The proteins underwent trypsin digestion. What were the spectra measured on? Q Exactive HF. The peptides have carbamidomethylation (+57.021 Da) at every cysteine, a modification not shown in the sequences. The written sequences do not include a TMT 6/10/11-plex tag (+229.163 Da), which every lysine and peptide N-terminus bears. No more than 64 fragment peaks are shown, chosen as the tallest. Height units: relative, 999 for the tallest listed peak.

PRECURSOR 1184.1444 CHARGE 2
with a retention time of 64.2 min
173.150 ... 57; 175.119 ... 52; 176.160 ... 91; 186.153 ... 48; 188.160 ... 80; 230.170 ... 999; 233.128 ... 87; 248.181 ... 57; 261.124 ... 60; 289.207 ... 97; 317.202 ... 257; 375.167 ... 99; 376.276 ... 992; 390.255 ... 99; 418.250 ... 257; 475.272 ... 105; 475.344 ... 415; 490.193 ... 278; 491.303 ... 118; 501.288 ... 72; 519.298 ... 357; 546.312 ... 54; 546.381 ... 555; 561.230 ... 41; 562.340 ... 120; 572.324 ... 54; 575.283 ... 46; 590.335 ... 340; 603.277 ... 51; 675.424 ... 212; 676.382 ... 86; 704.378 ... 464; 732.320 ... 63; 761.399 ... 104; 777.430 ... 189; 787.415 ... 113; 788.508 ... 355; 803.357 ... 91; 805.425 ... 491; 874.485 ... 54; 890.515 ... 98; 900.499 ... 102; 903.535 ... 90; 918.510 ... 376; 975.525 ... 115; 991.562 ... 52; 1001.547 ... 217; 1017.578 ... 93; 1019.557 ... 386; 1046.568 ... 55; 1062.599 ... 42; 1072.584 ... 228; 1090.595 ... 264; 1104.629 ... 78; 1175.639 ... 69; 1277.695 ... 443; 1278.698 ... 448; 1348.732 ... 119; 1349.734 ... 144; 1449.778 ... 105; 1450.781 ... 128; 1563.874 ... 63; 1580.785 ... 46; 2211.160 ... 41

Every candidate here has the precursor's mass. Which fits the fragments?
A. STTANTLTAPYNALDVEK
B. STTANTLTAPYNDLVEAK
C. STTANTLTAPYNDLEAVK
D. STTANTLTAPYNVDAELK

It is C, STTANTLTAPYNDLEAVK. Matched b and y ions stand at 16 for A, 18 for B, 20 for C and 16 for D.

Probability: 0.99
Peak labels: 376.276 is y1; 475.344 is y2; 546.381 is y3; 675.424 is y4; 788.508 is y5; 903.535 is y6; 1017.578 is y7; 1277.695 is y9; 1348.732 is y10; 1449.778 is y11; 975.525 is y16++; 317.202 is b1; 418.250 is b2; 519.298 is b3; 590.335 is b4; 704.378 is b5; 805.425 is b6; 918.510 is b7; 1019.557 is b8; 1090.595 is b9; 501.288 is b3-H2O; 572.324 is b4-H2O; 787.415 is b6-H2O; 900.499 is b7-H2O; 1001.547 is b8-H2O; 1072.584 is b9-H2O; 289.207 is a1; 390.255 is a2; 491.303 is a3; 562.340 is a4; 676.382 is a5; 777.430 is a6; 890.515 is a7; 991.562 is a8; 1062.599 is a9; 1175.639 is precursor-NH3++; 233.128 is internal PY-CO; 261.124 is internal PY; 375.167 is internal PYN; 490.193 is internal PYND; 603.277 is internal PYNDL; 732.320 is internal PYNDLE; 230.170 is whole tag; 1278.698 is y9 M+1; 1349.734 is y10 M+1; 1450.781 is y11 M+1